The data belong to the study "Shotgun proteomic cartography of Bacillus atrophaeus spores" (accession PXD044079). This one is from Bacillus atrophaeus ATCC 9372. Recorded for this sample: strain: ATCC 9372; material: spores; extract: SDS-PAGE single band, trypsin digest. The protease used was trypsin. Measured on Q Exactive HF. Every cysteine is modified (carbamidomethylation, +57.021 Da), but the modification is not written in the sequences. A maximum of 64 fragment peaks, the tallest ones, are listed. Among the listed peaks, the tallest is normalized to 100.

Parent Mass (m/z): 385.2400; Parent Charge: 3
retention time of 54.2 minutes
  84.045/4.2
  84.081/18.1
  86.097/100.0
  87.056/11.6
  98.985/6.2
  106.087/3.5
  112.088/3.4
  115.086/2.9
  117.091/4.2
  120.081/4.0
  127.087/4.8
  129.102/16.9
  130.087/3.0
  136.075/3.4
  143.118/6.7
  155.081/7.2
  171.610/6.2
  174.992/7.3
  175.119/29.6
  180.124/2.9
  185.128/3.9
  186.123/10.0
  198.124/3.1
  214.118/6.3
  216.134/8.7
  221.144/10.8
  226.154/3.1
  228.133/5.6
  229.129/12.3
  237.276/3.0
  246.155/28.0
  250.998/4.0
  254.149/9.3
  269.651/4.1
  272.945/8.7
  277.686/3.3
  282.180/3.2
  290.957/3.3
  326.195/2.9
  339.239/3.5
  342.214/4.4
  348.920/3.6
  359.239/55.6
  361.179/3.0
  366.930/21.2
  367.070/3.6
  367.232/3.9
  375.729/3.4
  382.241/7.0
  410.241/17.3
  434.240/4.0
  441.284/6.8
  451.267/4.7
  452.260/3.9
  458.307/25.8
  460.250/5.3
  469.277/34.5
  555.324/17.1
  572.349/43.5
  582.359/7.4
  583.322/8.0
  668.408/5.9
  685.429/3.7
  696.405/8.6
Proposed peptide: SKGPVINVLAR
How sure: 98%
Mods: none | Chemical formula: C51H92N16O14 | Matched intensity: 74% | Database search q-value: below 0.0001 | Protein match: Oligoribonuclease (NanoRNAse), 3',5'-bisphosphate nucleotidase (BATR1942_12420, A0ABM5M057) | Protein positions: 267-277 | Taxon: Bacillus atrophaeus | Order not fixed by the main ion series: S1-K2, P4-V5
Annotated peaks: 175.119 [y_1 +R], 246.155 [y_2 +A], 359.239 [y_3 +L], 180.124 [y_3++], 458.307 [y_4 +V], 572.349 [y_5 +N], 685.429 [y_6 +I], 441.284 [y_8++ +PV], 216.134 [b_2 +SK], 469.277 [b_5 +GPV], 582.359 [b_6 +I], 696.405 [b_7 +N], 229.129 [y_2-NH3], 342.214 [y_3-NH3], 171.610 [y_3-NH3++], 221.144 [y_4-NH3++], 555.324 [y_5-NH3], 668.408 [y_6-NH3], 198.124 [b_2-H2O], 451.267 [b_5-H2O], 127.087 [int(GP-CO)], 155.081 [int(GP)], 185.128 [int(LA)], 186.123 [int(KG)], 214.118 [int(NV)], 228.133 [int(IN)], 254.149 [int(GPV)], 367.232 [int(GPVI)], 382.241 [int(KGPV)], 84.081 [K-NH3 immonium], 86.097 [L/I immonium], 87.056 [N immonium], 112.088 [R-NH3 immonium]